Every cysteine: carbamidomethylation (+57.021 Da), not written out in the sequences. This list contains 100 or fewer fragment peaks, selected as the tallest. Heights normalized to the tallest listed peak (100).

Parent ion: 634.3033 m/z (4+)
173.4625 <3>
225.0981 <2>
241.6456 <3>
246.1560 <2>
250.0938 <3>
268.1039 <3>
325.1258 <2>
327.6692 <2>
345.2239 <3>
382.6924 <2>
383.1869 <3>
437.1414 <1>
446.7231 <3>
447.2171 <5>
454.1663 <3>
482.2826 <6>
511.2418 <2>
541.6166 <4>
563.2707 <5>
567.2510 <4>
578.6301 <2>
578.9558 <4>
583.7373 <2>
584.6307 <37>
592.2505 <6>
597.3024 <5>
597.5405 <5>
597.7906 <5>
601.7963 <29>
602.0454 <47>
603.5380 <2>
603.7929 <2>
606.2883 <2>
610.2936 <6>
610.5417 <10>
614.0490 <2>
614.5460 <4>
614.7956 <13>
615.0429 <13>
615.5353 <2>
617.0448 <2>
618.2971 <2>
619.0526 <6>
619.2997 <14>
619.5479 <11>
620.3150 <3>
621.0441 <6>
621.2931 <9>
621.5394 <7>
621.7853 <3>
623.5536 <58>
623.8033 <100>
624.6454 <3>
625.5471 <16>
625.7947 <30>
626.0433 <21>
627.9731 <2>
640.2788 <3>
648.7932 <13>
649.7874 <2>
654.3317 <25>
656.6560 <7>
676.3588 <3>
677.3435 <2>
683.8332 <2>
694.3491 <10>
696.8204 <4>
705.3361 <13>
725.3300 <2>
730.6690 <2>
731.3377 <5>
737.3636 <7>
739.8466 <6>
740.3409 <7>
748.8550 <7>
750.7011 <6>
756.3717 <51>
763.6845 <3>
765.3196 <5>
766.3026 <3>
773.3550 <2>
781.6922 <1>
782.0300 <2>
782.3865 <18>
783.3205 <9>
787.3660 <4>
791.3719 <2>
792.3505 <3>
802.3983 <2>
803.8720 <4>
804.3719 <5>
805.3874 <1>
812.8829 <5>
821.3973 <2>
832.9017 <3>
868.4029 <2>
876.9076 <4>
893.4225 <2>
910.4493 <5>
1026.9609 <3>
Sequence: [Carbamyl]-SHGELSEERDILSQQQGDHVAR
Conf.: 75%
Peak assignments:
- 246.1560: y2
- 345.2239: y3
- 482.2826: y4
- 241.6456: y4^2
- 654.3317: y6
- 327.6692: y6^2
- 782.3865: y7
- 910.4493: y8
- 563.2707: y10^2
- 676.3588: y12^2
- 541.6166: y14^3
- 584.6307: y15^3
- 656.6560: y17^3
- 694.3491: y18^3
- 737.3636: y19^3
- 756.3717: y20^3
- 601.7963: y21^4
- 268.1039: b2
- 325.1258: b3
- 454.1663: b4
- 567.2510: b5
- 783.3205: b7
- 592.2505: b10^2
- 648.7932: b11^2
- 705.3361: b12^2
- 748.8550: b13^2
- 812.8829: b14^2
- 876.9076: b15^2
- 1026.9609: b18^2
- 730.6690: b19^3
- 763.6845: b20^3
- 787.3660: b21^3
- 382.6924: y7-18^2
- 383.1869: y7-17^2
- 893.4225: y8-17
- 446.7231: y8-18^2
- 447.2171: y8-17^2
- 511.2418: y9-17^2
- 250.0938: b2-18
- 765.3196: b7-18
- 583.7373: b10-17^2
- 640.2788: b11-17^2
- 696.8204: b12-17^2
- 739.8466: b13-18^2
- 740.3409: b13-17^2
- 803.8720: b14-18^2
- 804.3719: b14-17^2
- 868.4029: b15-17^2
- 602.0454: y21^4 iso1

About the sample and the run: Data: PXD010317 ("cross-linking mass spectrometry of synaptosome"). organism=Mus musculus. Sample details: run type: fraction series; strain: C57BL/6; material: hippocampus; extract: synaptosome fraction; treatment: DSSO cross-linking; fraction: SCX fraction 17. Digestion protease: trypsin. The mass spectrometer used was LTQ Orbitrap Elite, with CID as the fragmentation method.